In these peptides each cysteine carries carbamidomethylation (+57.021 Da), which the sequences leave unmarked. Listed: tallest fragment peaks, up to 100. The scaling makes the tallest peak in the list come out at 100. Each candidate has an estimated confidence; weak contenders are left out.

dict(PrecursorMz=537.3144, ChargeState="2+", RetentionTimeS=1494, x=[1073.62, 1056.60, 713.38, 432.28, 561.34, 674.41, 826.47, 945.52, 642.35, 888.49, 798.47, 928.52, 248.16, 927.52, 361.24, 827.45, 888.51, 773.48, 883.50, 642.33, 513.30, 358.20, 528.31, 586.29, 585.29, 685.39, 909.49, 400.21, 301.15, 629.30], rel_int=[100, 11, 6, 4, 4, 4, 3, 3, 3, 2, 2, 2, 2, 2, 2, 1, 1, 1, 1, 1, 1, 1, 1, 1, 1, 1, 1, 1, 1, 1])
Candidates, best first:
1) KGDVLEAITK (confidence 99%)
PTMs: none
Explained intensity: 84%
Bond coverage: 9 of 9
Organism: Brucella abortus
Measured neutral mass: 1072.614 Da
Ions assigned: y2 248.16; y3 361.24; y4 432.28; y6 674.41; y7 773.48; y8 888.51; y9 945.52; b3 301.15; b4 400.21; b5 513.30; b6 642.35; b7 713.38; b8 826.47; b9 927.52; y9-NH3 928.52; b9-H2O 909.49; a7 685.39; a8 798.47; parent-H2O(2+) 528.31; parent 1073.62

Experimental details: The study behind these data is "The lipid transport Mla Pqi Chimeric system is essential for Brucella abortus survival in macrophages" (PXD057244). The material is from Brucella abortus. Conditions of this sample: material: cell lysate; extract: Strep-tag affinity pull-down of MpcA (MagStrep XT beads). Proteins were proteolysed with trypsin. The data come from timsTOF Pro.